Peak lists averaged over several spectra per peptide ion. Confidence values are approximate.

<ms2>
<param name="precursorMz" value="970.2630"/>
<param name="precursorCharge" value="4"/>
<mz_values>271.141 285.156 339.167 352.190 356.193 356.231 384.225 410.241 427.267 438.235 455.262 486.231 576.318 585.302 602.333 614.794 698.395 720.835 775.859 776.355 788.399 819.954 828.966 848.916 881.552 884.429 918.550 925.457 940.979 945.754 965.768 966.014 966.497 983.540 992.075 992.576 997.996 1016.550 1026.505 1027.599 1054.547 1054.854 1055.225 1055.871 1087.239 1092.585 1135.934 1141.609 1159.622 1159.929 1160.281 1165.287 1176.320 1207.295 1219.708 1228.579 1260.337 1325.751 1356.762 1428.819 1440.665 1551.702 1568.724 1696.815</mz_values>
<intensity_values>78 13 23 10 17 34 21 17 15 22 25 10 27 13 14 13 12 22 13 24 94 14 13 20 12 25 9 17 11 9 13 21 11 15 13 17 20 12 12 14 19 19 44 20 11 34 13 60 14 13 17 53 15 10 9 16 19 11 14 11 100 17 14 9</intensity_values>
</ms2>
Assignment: VGNLAFLDVTGRIAQTLLN(+0.98)LAKQPDAMTHPDGMQIK
Assignment confidence: very high, 98%
Calculated mass: 3877.0230 Da
Backbone bonds with an ion: 18 of 35
Organism: Escherichia coli
Ion assignments: 271.141: b3+ | 285.156: internal-GNL | 356.193: internal-GNLA | 356.231: a4+ | 384.225: b4+ | 427.267: a5+ | 438.235: b5-NH3+ | 455.262: b5+ | 576.318: y5+ | 585.302: b6-NH3+ | 602.333: b6+ | 614.794: y11++ | 698.395: b7-NH3+ | 720.835: y13++ | 775.859: y14-H2O++ | 776.355: y14-NH3++ | 788.399: y7+ | 819.954: b16-H2O++ | 828.966: b16++ | 848.916: y15++ | 884.429: y16++ | 925.457: y8+ | 940.979: y17++ | 965.768: prec-H2O++++ | 966.014: prec-NH3++++ | 1026.505: y9+ | 1055.225: y29+++ | 1219.708: b23++ | 1228.579: y11+ | 1260.337: y35+++ | 1325.751: b25++ | 1356.762: b13+ | 1440.665: y13+ | 1551.702: y14-NH3+ | 1568.724: y14+ | 1696.815: y15+

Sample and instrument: Biological source: Escherichia coli. Peptides were fragmented with HCD.